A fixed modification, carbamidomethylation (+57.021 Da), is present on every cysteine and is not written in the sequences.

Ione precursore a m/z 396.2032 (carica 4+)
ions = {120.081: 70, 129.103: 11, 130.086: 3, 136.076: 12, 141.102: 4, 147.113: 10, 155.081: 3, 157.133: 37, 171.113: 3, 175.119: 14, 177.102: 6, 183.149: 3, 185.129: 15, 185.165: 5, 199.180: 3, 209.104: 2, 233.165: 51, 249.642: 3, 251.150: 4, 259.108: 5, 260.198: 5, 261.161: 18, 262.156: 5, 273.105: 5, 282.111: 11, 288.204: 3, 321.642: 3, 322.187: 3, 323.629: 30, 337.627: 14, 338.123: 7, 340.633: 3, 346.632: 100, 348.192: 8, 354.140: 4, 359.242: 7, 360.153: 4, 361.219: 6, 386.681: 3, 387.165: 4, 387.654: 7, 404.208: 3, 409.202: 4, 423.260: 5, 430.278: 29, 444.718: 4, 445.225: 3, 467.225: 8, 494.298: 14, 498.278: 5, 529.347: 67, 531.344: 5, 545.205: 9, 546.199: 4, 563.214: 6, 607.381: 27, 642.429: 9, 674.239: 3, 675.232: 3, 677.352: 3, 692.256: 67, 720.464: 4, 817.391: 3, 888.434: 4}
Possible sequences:
#1 APGFAHLAGFDHVSR (fairly confident)
Modified residues: none
Formula: C72H104N22O19
Theoretical neutral mass: 1580.7848 Da
Precursor error: -0.7 ppm
Precursor neutral mass: 1580.784 Da
Matched peaks: immonium F at 120.081; a2 at 141.102; y1 at 175.119; y4^2 at 249.642; y3 at 361.219; y7^2 at 409.202; y8^2 at 444.718; y4 at 498.278; y7 at 817.391; y8 at 888.434

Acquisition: Taxonomy: Sporothrix sp. The proteins were cleaved with trypsin. The measurements used Orbitrap Exploris 480 as the mass spectrometer and HCD for fragmentation.